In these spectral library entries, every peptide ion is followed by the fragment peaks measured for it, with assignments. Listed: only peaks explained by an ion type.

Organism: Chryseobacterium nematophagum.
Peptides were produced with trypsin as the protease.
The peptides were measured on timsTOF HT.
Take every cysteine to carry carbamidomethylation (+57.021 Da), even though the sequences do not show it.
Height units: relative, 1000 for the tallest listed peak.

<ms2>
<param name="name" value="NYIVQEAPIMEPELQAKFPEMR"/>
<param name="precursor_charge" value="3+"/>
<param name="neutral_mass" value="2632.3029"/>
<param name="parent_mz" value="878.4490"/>
<mz_array>250.120 278.113 363.201 391.199 490.266 618.328 679.323 730.349 737.876 747.369 801.379 818.401 1064.023 1345.686 1718.855 1815.918 1886.956 2015.994 2127.031 2144.060 2243.123 2356.214 2519.277</mz_array>
<intensity_array>47 66 23 367 181 35 25 32 22 156 66 178 37 38 38 665 369 343 68 619 1000 472 34</intensity_array>
<ion>"a2" "b2" "a3" "b3" "b4" "b5" "y5" "b6-NH3" "y12²⁺" "b6" "b7-NH3" "b7" "y18-NH3²⁺" "y11" "y14" "y15" "y16" "y17" "y18-NH3" "y18" "y19" "y20" "y21"</ion>
</ms2>
How sure: 0.99

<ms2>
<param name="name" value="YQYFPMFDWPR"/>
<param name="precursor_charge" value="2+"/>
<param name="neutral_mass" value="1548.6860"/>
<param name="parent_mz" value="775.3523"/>
<mz_array>275.100 292.128 438.165 439.195 455.192 458.253 573.272 602.260 677.278 720.346 766.844 851.389 948.440 1095.510 1258.576 1549.684</mz_array>
<intensity_array>44 259 34 33 273 95 114 65 21 57 26 52 1000 330 318 27</intensity_array>
<ion>"b2-NH3" "b2" "b3-NH3" "internal QYF" "b3" "y3" "y4" "b4" "internal PMFDW" "y5" "precursor-NH3²⁺" "y6" "y7" "y8" "y9" "precursor"</ion>
</ms2>
How sure: 0.99

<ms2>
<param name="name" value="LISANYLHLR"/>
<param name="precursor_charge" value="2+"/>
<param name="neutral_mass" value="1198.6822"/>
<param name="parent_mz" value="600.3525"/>
<mz_array>288.204 296.199 425.262 436.183 538.348 662.351 701.411 798.428 815.455 869.464 886.493 912.489 956.498 973.523 1069.581 1086.606 1199.692</mz_array>
<intensity_array>14 12 80 18 108 11 119 20 213 14 168 14 81 1000 21 72 17</intensity_array>
<ion>"y2" "b3-H2O" "y3" "internal SANY" "y4" "b6" "y5" "y6-NH3" "y6" "y7-NH3" "y7" "b8" "y8-NH3" "y8" "y9-NH3" "y9" "precursor"</ion>
</ms2>
How sure: 0.99

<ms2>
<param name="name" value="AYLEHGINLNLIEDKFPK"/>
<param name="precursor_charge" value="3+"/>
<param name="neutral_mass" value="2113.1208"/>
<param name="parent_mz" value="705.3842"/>
<mz_array>520.240 614.293 619.836 634.357 671.317 745.380 750.924 756.405 763.400 784.402 870.454 876.484 898.446 989.569 1011.527 1103.619 1125.570 1238.650 1637.911 1766.954 1880.024</mz_array>
<intensity_array>199 232 121 126 132 122 191 155 1000 304 186 741 513 320 263 141 689 213 198 174 272</intensity_array>
<ion>"internal EDKF" "b5" "b11²⁺" "y5" "b6" "y6-H2O" "y13²⁺" "a7" "y6" "b7" "a8" "y7" "b8" "y8" "b9" "y9" "b10" "b11" "y14" "y15" "y16"</ion>
</ms2>
How sure: 0.99